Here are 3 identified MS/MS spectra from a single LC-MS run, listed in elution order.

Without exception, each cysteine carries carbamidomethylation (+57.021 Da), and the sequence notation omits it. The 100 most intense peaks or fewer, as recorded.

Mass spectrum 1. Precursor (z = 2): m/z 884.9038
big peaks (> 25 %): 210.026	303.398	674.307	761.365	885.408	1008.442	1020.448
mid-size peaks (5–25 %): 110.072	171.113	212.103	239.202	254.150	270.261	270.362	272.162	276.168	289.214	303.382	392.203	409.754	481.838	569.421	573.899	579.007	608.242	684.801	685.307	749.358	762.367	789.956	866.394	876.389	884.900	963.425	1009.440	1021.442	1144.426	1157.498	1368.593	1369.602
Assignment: GLTEPNHGSDPAGMETR
Conf.: secure
Formula: C71H113N23O28S
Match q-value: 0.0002
Specificity: one end was not made by the enzyme
Order taken from the database: G1-L2, P5-N6, P11-E15, T16-R17
What each peak is: imm H = 110.072; b2 = 171.113; int. PN = 212.103; b3-H2O = 254.150; b3 = 272.162; y2 = 276.168; int. PNHGSD = 608.242; y13++ = 684.801; y13++ M+1 = 685.307; b7 = 749.358; y7 = 761.365; y7 M+1 = 762.367; y8 = 876.389; parent++ = 884.900; y9 = 963.425; b10 = 1008.442; b10 M+1 = 1009.440; y10 = 1020.448; y11 = 1157.498; y13 = 1368.593; y13 M+1 = 1369.602

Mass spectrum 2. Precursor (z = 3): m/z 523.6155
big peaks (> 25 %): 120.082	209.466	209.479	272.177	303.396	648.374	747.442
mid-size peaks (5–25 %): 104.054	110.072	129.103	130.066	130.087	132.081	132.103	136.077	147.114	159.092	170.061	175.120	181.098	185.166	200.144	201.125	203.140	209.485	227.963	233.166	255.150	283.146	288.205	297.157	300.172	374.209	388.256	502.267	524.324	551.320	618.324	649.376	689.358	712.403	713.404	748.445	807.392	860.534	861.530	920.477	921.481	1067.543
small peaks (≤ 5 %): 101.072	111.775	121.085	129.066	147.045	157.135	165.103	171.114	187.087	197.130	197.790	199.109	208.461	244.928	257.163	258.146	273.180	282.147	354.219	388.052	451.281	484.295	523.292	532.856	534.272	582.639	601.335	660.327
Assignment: SLHNHAFIFTPTAL
Conf.: probable
Formula: C74H109N19O19
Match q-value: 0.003
Specificity: one end was not made by the enzyme
Order taken from the database: S1-L2, H3-A6, T10-T12
What each peak is: imm H = 110.072; imm F = 120.082; imm F M+1 = 121.085; y1 = 132.103; b2 = 201.125; y2 = 203.140; b9++ = 534.272; b6 = 660.327; b7 = 807.392; b8 = 920.477; b8 M+1 = 921.481; b9 = 1067.543

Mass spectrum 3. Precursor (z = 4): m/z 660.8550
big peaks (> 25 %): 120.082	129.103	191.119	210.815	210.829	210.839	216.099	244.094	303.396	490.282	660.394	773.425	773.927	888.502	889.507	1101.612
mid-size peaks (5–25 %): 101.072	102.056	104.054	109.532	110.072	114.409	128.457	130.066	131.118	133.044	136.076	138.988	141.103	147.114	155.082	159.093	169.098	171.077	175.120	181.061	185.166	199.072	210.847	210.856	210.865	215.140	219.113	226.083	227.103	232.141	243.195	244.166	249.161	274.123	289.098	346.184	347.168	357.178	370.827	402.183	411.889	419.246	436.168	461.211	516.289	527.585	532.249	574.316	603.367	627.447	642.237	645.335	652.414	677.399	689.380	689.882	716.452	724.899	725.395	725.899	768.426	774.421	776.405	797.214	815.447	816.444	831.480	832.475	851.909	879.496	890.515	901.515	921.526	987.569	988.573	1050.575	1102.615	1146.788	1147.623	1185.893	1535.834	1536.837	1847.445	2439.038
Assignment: NELCQFALKPISHNVGDLLAMLR as its M+1 isotope
Conf.: secure
Formula: C116H191N33O33S2
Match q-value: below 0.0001
Order taken from the database: N1-E2, C4-L8, P10-H13, M21-L22
What each peak is: imm Q = 101.072; imm E = 102.056; imm M = 104.054; imm H = 110.072; imm F = 120.082; imm C(cam) = 133.044; y1 = 175.120; a2 = 216.099; b2-H2O = 226.083; b2 = 244.094; b3 = 357.178; int. LCQ = 402.183; y3 = 419.246; int. CQF = 436.168; y4 = 490.282; y5 = 603.367; y6 = 716.452; y14++ = 768.426; y7 = 831.480; y15++ = 832.475; y8 = 888.502; y8 M+1 = 889.507; y8 M+2 = 890.515; y9 = 987.569; y9 M+1 = 988.573; y10 = 1101.612; y10 M+1 = 1102.615; y14 = 1535.834; y14 M+1 = 1536.837

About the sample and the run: Source species: Drosophila melanogaster. Digested with trypsin. Fragmentation = HCD.